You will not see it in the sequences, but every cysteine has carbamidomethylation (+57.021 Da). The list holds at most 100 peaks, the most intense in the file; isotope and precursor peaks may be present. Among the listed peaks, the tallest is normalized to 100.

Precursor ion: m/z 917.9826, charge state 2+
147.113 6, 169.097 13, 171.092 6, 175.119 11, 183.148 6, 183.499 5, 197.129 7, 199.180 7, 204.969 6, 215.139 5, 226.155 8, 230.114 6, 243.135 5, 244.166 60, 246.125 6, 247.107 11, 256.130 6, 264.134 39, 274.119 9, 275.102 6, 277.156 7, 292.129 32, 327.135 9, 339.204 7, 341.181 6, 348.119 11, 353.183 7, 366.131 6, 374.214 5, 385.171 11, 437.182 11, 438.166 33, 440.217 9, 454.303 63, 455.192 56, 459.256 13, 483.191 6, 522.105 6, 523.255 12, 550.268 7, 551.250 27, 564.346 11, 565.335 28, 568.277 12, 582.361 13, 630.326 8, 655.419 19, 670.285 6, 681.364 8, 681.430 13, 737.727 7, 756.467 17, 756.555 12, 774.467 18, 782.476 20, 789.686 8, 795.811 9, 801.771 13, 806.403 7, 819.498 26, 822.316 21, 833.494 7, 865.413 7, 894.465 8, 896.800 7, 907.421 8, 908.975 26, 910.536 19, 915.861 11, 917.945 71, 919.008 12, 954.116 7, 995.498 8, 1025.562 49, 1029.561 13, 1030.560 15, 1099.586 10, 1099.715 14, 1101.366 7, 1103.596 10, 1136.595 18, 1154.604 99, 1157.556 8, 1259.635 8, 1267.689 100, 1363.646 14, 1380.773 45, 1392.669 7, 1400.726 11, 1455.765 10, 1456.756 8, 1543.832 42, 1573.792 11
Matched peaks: 147.11 y1, 244.17 y2, 454.30 y4, 582.36 y5, 681.43 y6, 782.48 y7, 910.54 y8, 1025.56 y9, 1154.60 y10, 1267.69 y11, 1380.77 y12, 1543.83 y13, 292.13 b2, 455.19 b3, 568.28 b4, 681.36 b5, 226.16 y2-H2O, 565.34 y5-NH3, 1136.60 y10-H2O, 274.12 b2-H2O, 275.10 b2-NH3, 437.18 b3-H2O, 438.17 b3-NH3, 550.27 b4-H2O, 551.25 b4-NH3, 907.42 b7-H2O, 1363.65 b11-H2O, 1573.79 b13-H2O, 264.13 a2, 908.98 p-H2O^2, 215.14 internal LE-CO, 230.11 internal QT, 243.14 internal LE, 277.16 internal YL, 327.14 internal YY, 339.20 internal QPL, 440.22 internal YYL
Call: QYYLLEDQTVQPLPK
Match probability: 99%
Alternatives: n/a
Intensity explained: 60%; Protein match: Microspherule protein 1 (MCRS1, Q96EZ8); Position in protein: 260-274

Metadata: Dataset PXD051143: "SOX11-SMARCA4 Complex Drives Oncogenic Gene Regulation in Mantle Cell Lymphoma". The sample comes from Homo sapiens. The proteins had been digested by trypsin. How were the spectra acquired? On Orbitrap Fusion Lumos, using HCD.